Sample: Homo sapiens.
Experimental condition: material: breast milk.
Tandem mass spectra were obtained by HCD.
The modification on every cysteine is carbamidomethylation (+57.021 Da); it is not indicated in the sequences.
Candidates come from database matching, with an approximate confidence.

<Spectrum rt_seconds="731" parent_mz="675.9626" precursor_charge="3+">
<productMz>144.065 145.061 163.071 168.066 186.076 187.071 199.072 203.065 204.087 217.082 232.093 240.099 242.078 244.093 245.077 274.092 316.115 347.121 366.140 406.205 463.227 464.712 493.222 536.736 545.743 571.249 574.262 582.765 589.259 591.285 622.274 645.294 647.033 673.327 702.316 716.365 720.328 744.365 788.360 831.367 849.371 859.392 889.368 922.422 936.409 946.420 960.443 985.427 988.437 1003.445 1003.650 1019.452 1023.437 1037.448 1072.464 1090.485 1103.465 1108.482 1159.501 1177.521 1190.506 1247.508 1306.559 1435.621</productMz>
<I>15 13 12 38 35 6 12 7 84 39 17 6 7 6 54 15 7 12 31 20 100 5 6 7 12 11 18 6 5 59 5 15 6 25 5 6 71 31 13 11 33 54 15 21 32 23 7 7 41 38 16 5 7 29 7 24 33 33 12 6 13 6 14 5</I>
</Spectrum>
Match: ADGSRASVDSGSSEEQGGSSR, 0.99
PTMs: none
Calculated monoisotopic mass: 2024.8631 Da
Mass error: +1.4 ppm
Bond coverage: 13 of 20
Organism: Homo sapiens
Neutral mass: 2024.866 Da
Fragment matches:
ion	m/z
y4	406.205
y5 +G	463.227
y6 +Q	591.285
y7 +E	720.328
y8 +E	849.371
y9 +S	936.409
y10 +S	1023.437
b2 +AD	187.071
b3 +G	244.093
b7	645.294
b8 +V	744.365
b9 +D	859.392
b10 +S	946.420
b11 +G	1003.445
b12 +S	1090.485
b12(2+)	545.743
b13 +S	1177.521
b13(2+)	589.259
b14 +E	1306.559
y6-NH3	574.262
y7-H2O	702.316
y8-H2O	831.367
b10-H2O(2+)	464.712
b11-H2O	985.427
b11-H2O(2+)	493.222
b12-H2O	1072.464
b12-H2O(2+)	536.736
b13-H2O	1159.501
a8	716.365
internal GS	145.061
internal SE-H2O	199.072
internal DS	203.065
internal SE	217.082
internal SGS	232.093
internal DSGS	347.121